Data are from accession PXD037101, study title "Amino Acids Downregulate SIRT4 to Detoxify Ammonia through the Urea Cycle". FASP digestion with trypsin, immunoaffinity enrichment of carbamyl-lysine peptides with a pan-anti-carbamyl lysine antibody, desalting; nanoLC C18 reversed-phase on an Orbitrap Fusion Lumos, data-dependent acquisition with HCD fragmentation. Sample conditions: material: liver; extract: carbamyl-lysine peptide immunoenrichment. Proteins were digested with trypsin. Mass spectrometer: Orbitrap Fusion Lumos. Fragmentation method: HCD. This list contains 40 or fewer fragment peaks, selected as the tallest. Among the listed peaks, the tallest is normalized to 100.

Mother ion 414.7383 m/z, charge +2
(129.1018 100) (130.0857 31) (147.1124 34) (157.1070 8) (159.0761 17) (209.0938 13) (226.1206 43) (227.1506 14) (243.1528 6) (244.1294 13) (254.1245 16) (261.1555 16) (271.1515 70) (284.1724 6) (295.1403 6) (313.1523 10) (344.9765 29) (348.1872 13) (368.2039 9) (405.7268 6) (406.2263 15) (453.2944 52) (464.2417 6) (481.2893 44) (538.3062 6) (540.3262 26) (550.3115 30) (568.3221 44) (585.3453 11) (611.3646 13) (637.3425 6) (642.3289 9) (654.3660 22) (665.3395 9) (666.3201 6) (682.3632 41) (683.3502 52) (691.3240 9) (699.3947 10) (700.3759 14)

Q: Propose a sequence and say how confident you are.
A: RNPLSNK
Confidence: 99%

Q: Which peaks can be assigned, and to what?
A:
129.1018 → y1-18
130.0857 → y1-17
147.1124 → y1
244.1294 → y2-17
254.1245 → b2-17
261.1555 → y2
271.1515 → b2
348.1872 → y3
368.2039 → b3
406.2263 → prec-17^2+
453.2944 → a4
481.2893 → b4
540.3262 → a5
550.3115 → b5-18
568.3221 → b5
654.3660 → a6
665.3395 → b6-17
682.3632 → b6